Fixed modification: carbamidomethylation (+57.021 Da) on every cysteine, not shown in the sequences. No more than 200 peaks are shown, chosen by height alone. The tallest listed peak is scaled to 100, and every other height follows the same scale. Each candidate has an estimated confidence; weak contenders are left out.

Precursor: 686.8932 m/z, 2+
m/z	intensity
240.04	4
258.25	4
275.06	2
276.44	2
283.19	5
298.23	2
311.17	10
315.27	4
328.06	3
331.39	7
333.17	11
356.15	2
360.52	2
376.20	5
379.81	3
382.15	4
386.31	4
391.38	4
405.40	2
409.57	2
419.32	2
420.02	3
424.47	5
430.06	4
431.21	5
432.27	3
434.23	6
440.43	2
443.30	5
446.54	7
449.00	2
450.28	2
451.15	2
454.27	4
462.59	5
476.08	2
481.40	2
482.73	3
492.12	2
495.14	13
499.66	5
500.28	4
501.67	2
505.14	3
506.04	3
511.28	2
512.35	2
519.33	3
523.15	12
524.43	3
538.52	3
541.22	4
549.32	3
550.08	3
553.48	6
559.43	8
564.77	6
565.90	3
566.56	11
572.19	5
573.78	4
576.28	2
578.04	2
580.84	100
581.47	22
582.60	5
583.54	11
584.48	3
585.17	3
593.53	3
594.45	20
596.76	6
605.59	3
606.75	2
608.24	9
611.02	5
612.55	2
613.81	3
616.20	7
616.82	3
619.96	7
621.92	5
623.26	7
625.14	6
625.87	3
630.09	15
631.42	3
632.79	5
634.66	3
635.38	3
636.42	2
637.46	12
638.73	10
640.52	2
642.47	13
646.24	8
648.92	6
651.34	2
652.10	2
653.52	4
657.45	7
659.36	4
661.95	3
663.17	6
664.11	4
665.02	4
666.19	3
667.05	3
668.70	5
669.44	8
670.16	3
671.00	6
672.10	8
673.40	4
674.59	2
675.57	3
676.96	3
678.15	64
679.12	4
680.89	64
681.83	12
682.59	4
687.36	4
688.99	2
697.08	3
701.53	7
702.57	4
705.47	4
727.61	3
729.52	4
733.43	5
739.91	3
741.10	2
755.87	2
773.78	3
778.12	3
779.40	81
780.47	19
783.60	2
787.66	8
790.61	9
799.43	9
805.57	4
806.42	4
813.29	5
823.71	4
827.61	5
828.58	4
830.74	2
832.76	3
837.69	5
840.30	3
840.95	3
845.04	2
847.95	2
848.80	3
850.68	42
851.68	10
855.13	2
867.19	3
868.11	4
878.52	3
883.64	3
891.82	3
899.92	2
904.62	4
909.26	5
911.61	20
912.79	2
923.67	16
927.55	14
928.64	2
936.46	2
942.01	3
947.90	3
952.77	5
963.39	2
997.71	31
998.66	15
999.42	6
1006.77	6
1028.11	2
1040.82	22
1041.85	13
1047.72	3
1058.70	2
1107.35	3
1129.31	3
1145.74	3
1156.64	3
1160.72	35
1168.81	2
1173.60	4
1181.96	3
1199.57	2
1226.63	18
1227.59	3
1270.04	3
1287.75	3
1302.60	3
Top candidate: VLYFAPVHLWK (high, 99%)
PTMs: none; Theoretical neutral mass: 1371.7703 Da; Mass error: +1.1 ppm; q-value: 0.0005; Residues whose order the peaks leave open: P6-V7
Ions assigned: 333.17 y2+, 376.20 b3+, 523.15 b4+, 580.84 y9++, 583.54 y4+, 584.48 y4+ iso1, 594.45 b5+, 637.46 y10++, 678.15 p-H2O++, 779.40 y6+, 780.47 y6+ iso1, 790.61 b7+, 850.68 y7+, 851.68 y7+ iso1, 927.55 b8+, 928.64 b8+ iso1, 997.71 y8+, 998.66 y8+ iso1, 1040.82 b9+, 1041.85 b9+ iso1, 1160.72 y9+, 1226.63 b10+, 1227.59 b10+ iso1

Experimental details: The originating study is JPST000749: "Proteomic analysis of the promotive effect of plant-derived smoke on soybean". Sample conditions: organism: Glycine max (soybean). The peptides result from digestion with trypsin. Which instrument? LTQ Orbitrap. MS2 resolution: low (0.5 m/z tolerance).